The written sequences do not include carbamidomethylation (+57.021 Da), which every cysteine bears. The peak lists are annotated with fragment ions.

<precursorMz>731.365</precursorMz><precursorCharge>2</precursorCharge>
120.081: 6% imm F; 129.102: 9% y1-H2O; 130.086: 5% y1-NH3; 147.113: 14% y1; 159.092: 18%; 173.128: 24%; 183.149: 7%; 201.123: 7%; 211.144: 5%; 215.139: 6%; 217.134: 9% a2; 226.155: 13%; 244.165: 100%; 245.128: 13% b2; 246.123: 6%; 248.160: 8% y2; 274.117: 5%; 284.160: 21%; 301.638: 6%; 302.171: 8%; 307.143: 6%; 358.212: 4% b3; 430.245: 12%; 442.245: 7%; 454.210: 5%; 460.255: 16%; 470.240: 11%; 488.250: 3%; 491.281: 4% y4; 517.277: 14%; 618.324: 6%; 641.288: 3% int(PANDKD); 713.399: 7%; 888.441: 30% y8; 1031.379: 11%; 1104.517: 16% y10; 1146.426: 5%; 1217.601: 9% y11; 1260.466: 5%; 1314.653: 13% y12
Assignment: FPLSEPANDKDTK - 0.99
Formula: C64H100N16O23
Bond coverage: 7 of 12
Order not fixed by the main ion series: S4-E5, P6-D9, K10-D11

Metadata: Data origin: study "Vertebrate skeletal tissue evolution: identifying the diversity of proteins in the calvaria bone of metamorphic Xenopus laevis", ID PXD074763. Organism: Xenopus laevis. Stage NF60 calvaria cleaned with collagenase/trypsin and dried, chondroitinase-treated, then extracted sequentially with 4 M guanidine (E1) and 0.5 M EDTA (E2). SP3 cleanup and trypsin digestion, reversed-phase nanoLC on UltiMate 3000 with Q Exactive HF-X, HCD. Recorded for this sample: material: calvaria bone (frontoparietal); time: stage NF60 (metamorphic tadpole). Proteolysis was carried out with trypsin. The instrument was Q Exactive HF-X. Processing: isotope clusters collapsed and converted to charge 1; other peaks left as measured.